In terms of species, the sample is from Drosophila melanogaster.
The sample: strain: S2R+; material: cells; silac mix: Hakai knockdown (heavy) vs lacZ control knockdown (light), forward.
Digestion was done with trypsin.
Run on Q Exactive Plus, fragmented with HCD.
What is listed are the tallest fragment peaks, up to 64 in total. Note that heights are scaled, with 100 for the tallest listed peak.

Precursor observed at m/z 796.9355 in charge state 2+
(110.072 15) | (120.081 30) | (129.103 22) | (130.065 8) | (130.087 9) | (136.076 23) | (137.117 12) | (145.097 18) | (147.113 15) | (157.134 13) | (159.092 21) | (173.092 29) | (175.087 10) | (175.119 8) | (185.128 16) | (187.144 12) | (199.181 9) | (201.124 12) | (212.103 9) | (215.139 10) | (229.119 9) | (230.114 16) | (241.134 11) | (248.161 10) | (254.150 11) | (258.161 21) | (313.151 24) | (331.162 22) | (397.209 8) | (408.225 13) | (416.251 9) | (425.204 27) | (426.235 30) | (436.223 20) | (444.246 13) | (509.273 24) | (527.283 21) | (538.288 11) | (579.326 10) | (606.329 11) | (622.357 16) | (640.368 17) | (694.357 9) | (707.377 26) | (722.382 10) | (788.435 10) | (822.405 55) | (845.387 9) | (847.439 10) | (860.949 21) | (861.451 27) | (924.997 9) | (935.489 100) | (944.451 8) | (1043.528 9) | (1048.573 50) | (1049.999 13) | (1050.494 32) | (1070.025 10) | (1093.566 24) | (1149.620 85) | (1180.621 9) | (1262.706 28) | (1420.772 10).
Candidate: TAGTLTIIDTGIGMTK [0.99]
Mods: none
Calculated mass: 1591.8491 Da
Precursor error: +4.6 ppm
Cleavages seen: 12 of 15
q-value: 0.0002
Protein match: Heat shock protein 83 (Hsp83, P02828)
Location: 73-88
Residues the ladder does not order: T1-A2, G11-I12, G13-M14
Labelled peaks: y1-H2O = 129.103; y1-NH3 = 130.087; a2 = 145.097; y1 = 147.113; b2 = 173.092; internal TL-CO = 187.144; internal ID-CO = 201.124; b3-H2O = 212.103; internal TL = 215.139; internal ID = 229.119; b3 = 230.114; y2 = 248.161; b4-H2O = 313.151; b4 = 331.162; a5 = 416.251; b5-H2O = 426.235; y4 = 436.223; b5 = 444.246; b6-H2O = 527.283; y6 = 606.329; b7-H2O = 640.368; y7 = 707.377; y8 = 822.405; y9 = 935.489; y10 = 1048.573; y11 = 1149.620; y12 = 1262.706; y14 = 1420.772